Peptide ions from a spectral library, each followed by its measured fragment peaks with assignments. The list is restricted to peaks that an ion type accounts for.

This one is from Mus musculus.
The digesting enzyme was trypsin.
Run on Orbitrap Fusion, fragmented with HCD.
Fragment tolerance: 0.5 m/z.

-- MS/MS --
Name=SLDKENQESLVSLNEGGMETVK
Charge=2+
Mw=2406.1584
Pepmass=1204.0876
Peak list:
129.13(0.26) "y1-H2O"
347.27(0.16) "y3"
476.27(0.15) "y4"
555.35(0.15) "b5-H2O"
573.30(0.27) "b5"
687.37(0.18) "b6"
721.41(0.31) "y7"
722.38(0.11) "y7 iso1"
815.44(0.15) "b7"
816.39(0.10) "b7 iso1"
850.48(0.22) "y8"
927.43(0.12) "b8-NH3"
944.44(0.32) "b8"
964.45(0.38) "y9"
965.42(0.28) "y9 iso1"
1031.52(0.18) "b9"
1046.80(0.37) "y19++"
1077.58(0.17) "y10"
1078.56(0.14) "y10 iso1"
1104.26(0.34) "y20++"
1164.57(1.00) "y11"
1165.62(0.75) "y11 iso1"
1195.47(0.79) "precursor-H2O++"
1243.64(0.44) "b11"
1244.61(0.28) "b11 iso1"
1263.65(0.47) "y12"
1264.64(0.27) "y12 iso1"
1376.77(0.11) "y13"
1463.86(0.10) "y14"
1464.84(0.11) "y14 iso1"
Confidence: 0.99